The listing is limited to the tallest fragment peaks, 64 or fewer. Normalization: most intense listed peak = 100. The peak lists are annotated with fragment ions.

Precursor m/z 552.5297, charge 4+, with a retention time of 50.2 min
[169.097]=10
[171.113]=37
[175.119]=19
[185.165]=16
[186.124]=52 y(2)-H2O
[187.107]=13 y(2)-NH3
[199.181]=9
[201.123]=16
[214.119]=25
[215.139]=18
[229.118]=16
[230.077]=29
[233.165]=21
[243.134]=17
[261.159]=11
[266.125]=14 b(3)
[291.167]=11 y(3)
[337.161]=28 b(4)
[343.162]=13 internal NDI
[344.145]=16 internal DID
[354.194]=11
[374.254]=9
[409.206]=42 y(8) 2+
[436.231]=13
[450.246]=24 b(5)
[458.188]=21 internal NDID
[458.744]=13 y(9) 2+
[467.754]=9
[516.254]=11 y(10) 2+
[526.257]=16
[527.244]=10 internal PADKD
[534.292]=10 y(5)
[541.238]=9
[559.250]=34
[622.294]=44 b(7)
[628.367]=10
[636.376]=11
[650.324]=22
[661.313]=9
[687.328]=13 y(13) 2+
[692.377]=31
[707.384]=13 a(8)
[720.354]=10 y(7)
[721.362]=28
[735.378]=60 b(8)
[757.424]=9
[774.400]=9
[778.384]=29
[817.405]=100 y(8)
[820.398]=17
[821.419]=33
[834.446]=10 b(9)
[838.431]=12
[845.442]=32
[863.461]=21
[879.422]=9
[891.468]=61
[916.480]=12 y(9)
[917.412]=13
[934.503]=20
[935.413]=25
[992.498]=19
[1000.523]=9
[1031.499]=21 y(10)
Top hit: GAHAIN(deam)GLVNDIDVPADKDSGK
Reliability: 0.95
Mods: deamidation on N6 | Precursor mass error: +1.4 ppm | Matched intensity: 42% | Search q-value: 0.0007 | Precursor neutral mass: 2206.090 Da | Stretches of unproven order: G1-H3, N6-G7, N10-I12, A16-D17, K18-D19, S20-K22

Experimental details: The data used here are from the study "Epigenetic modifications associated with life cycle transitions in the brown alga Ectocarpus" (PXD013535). Derived from Ectocarpus siliculosus. Experimental condition: strain: Ec32; material: histones from isolated nuclei; extract: acid-extracted histones, SDS-PAGE gel band, protease digest. The digesting enzyme was trypsin. Acquisition: HCD on Q Exactive HF-X.